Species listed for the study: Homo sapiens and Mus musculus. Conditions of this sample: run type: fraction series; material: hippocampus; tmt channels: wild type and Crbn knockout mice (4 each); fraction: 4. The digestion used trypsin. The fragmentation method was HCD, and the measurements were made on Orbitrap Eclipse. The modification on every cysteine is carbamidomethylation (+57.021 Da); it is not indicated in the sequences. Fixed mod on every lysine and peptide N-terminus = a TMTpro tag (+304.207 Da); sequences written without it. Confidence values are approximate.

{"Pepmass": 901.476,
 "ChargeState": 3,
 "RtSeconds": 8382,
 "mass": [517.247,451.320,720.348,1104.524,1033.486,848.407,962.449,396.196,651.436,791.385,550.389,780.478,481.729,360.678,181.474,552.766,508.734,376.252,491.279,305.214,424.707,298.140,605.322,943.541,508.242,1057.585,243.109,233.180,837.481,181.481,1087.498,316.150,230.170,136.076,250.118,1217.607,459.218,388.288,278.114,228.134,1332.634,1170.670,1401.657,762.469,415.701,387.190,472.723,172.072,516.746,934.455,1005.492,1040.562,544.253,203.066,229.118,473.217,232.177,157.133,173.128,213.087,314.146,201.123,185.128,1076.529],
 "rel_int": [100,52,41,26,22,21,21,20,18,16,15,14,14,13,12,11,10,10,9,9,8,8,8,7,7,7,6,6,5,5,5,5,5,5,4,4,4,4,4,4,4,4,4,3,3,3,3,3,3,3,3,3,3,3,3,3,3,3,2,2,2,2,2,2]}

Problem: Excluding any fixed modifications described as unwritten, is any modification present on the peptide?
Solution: No modification to report.

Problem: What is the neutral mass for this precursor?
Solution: Applying (m/z − 1.00728) × 3 yields 2701.406 Da.

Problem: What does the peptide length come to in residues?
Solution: Peptide length = 20 residues.

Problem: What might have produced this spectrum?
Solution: ADNDAGNAAIDSLLNYETVK [confident, 99%]

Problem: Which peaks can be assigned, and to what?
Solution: {"y1": 451.320, "y2": 550.389, "y3": 651.436, "y4": 780.478, "y5": 943.541, "y6": 1057.585, "y7": 1170.670, "b1": 376.252, "b2": 491.279, "b3": 605.322, "b4": 720.348, "b5": 791.385, "b6": 848.407, "b7": 962.449, "b8": 1033.486, "b9": 1104.524, "b10": 1217.607, "b11": 1332.634, "y4-H2O": 762.469, "y6-NH3": 1040.562, "b9-NH3": 1087.498, "b12-H2O": 1401.657, "a7": 934.455, "a8": 1005.492, "a9": 1076.529, "internal AI-CO": 157.133, "internal GN": 172.072, "internal SL-CO": 173.128, "internal AI": 185.128, "internal SL": 201.123, "internal DS": 203.066, "internal LN": 228.134, "internal ID": 229.118, "internal AGN": 243.109, "internal NY-CO": 250.118, "internal NY": 278.114, "internal IDS-H2O": 298.140, "internal AGNA": 314.146, "internal IDS": 316.150, "internal AIDS": 387.190, "imm Y": 136.076, "cleaved tag": 305.214}

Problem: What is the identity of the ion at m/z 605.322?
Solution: It is b3 at m/z 605.322: the first 3 residues (ADN), charge 1+.

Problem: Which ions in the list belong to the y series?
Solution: y1, y2, y3, y4, y5, y6 and y7.

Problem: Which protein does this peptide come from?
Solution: Iron-sulfur clusters transporter ABCB7, mitochondrial (ABCB7, O75027, Homo sapiens), residues 325 to 344 (not unique: other genes encoding it, 1).

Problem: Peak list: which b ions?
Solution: b1, b2, b3, b4, b5, b6, b7, b8, b9, b10 and b11.